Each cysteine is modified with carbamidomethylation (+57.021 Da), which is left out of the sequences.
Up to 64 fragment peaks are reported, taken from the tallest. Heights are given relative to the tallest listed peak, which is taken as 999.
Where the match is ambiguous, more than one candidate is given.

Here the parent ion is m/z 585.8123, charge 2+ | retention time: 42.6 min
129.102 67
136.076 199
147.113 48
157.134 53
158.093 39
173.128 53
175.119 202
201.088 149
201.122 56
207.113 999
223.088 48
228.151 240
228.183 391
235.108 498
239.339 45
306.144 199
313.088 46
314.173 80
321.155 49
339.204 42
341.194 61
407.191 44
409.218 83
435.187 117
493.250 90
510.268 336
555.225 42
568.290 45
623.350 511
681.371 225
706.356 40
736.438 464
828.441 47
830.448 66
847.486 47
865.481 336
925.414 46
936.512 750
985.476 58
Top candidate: SFAELITSFR [0.99]
Precursor error: +1.7 ppm
Bonds covered: 7 of 9
Protein's organism: Equus caballus
Neutral mass: 1169.610 Da
Assignments:
129.102 67 ?
136.076 199 ?
147.113 48 ?
157.134 53 ?
158.093 39 y1-NH3
173.128 53 ?
175.119 202 y1
201.088 149 int. AE
201.122 56 ?
207.113 999 a2
223.088 48 ?
228.151 240 ?
228.183 391 ?
235.108 498 b2
239.339 45 ?
306.144 199 b3
313.088 46 ?
314.173 80 int. AEL
321.155 49 ?
339.204 42 ?
341.194 61 ?
407.191 44 a4
409.218 83 y3
435.187 117 b4
493.250 90 ?
510.268 336 y4
555.225 42 ?
568.290 45 ?
623.350 511 y5
681.371 225 ?
706.356 40 ?
736.438 464 y6
828.441 47 ?
830.448 66 ?
847.486 47 ?
865.481 336 y7
925.414 46 ?
936.512 750 y8
985.476 58 ?

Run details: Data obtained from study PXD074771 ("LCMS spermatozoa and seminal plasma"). The biological source of the sample is Equus caballus. Sample details: material: spermatozoa (semen pellet). Proteolysis was carried out with trypsin. Tandem mass spectra were obtained on Q Exactive HF by means of HCD fragmentation.